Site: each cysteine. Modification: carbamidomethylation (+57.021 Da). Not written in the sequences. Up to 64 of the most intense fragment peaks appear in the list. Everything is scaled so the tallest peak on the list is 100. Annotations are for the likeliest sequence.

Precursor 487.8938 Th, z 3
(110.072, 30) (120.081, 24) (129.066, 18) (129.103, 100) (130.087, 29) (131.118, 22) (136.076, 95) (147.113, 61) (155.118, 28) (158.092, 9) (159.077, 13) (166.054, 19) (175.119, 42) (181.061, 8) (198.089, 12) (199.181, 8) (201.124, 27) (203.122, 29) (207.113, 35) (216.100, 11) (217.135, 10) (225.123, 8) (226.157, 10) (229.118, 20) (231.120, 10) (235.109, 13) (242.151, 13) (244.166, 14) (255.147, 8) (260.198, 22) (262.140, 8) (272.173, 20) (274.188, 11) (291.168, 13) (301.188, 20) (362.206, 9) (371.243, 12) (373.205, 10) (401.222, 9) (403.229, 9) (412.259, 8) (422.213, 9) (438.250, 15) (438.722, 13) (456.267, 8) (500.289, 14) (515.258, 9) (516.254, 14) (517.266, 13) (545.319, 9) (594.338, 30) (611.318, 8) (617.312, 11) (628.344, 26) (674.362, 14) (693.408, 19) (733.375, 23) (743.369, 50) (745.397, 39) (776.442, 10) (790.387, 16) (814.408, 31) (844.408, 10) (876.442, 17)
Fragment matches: y1 +K 147.113; y2 +P 244.166; y3 +G 301.188; y4 +H 438.250; y6 +GV 594.338; y7 +V 693.408; b2 +AG 129.066; y1-H2O 129.103; y1-NH3 130.087; y2-H2O 226.157; y8-CH4SO 776.442; Imm-H 110.072
Possible sequences:
1. AGTNMM[Oxidation]M[Oxidation]VGVHGPK [outside chance]
2. AGTNM[Oxidation]MM[Oxidation]VGVHGPK [outside chance]
3. AGTNM[Oxidation]M[Oxidation]MVGVHGPK [outside chance]
The peaks do not settle the modification site.
Protein match: Filamin-C (FLNC, Q14315)
Species: Homo sapiens
Observed mass: 1460.660 Da

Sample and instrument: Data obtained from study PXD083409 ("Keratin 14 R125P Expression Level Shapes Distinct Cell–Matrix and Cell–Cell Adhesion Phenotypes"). This sample is of Homo sapiens origin. Experimental condition: material: integrin adhesion complexes from keratinocytes; time: 72 h culture; extract: DTBP-crosslinked integrin adhesion complex isolation, in-gel trypsin digestion. Enzyme: trypsin. Measurements were performed with Q Exactive HF as the instrument.